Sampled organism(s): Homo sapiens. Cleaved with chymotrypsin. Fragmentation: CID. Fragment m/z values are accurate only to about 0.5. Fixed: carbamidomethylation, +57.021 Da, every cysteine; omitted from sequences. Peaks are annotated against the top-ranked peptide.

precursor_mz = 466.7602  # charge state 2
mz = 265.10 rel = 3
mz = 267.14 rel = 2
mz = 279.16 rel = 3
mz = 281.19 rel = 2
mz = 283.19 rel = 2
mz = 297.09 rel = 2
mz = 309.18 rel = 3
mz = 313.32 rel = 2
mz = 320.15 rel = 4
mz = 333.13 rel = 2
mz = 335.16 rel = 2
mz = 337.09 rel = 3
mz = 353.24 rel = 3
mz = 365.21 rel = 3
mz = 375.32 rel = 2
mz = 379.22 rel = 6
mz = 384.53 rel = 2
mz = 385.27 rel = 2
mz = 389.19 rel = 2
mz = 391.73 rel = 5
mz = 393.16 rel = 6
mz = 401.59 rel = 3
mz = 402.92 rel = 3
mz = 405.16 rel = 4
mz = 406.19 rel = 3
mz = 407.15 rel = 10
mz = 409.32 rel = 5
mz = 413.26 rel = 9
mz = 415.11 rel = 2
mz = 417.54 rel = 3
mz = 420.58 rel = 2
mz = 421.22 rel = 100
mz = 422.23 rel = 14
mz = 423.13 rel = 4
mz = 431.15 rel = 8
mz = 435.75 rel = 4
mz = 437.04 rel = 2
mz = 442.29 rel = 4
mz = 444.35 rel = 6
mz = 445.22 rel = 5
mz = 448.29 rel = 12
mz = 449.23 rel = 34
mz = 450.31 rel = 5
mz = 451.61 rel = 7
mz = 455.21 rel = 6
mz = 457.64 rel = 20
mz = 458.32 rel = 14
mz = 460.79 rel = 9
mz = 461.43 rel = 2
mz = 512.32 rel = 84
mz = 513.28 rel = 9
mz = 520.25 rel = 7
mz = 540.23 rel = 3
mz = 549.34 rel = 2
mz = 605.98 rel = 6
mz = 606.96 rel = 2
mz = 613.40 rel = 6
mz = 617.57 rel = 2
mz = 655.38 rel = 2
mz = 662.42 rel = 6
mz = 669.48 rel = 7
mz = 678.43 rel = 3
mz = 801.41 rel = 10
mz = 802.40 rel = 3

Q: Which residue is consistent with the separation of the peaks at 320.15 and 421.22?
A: A residue mass of 101.05, that of threonine (T), matches the observed gap of 101.07.

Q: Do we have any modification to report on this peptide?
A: The answer is no.

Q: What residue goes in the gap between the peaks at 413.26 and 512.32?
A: The residue matching the gap of 99.06 is valine (V), residue mass 99.07.

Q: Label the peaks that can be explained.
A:
y3	320.15
y4	421.22
y5	520.25
b4	413.26
b5	512.32
b6	613.40
b8	801.41
p-H2O^2	457.64
y4 M+1	422.23
b5 M+1	513.28
b8 M+1	802.40

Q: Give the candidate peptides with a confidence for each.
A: ALDLVTGML
Estimated probability: 98%